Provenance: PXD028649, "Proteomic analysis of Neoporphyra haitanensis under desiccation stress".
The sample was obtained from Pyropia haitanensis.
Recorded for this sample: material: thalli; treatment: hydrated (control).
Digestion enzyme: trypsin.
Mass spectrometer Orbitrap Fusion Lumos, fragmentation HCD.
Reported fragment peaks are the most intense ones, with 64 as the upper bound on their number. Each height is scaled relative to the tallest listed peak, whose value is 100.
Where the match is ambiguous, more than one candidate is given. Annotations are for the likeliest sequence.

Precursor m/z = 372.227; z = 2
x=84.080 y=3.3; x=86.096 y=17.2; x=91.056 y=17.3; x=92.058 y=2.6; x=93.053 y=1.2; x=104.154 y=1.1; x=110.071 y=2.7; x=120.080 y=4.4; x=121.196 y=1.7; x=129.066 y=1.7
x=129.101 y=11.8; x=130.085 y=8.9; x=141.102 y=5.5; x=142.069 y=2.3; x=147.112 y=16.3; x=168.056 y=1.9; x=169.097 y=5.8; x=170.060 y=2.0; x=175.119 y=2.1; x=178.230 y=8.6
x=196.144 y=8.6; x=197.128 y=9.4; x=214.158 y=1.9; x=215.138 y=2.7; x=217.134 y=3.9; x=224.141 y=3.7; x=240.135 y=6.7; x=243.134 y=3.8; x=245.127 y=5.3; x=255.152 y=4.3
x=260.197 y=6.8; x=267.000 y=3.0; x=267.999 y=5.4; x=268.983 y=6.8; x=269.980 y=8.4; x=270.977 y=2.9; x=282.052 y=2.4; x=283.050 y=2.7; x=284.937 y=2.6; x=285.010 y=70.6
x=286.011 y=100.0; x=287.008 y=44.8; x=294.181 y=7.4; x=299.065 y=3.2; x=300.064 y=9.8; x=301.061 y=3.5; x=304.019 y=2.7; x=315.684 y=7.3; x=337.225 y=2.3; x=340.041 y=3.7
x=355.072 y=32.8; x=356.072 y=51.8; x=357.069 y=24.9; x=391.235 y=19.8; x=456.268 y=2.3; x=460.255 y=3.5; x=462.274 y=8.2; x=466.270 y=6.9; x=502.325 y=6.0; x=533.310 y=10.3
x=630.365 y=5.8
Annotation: y1 at 147.112, y2 at 294.181, y3 at 391.235, y4 at 462.274, y5 at 533.310, y6 at 630.365, y6++ at 315.684, y1-H2O at 129.101, y1-NH3 at 130.085, immonium K-NH3 at 84.080, immonium L/I at 86.096, immonium F at 120.080
Match: LPAAPFK, very strong
PTMs: none
Chemical formula: C37H58N8O8
Theoretical neutral mass: 742.4378 Da
Intensity explained: 19%
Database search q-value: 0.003
Measured neutral mass: 742.439 Da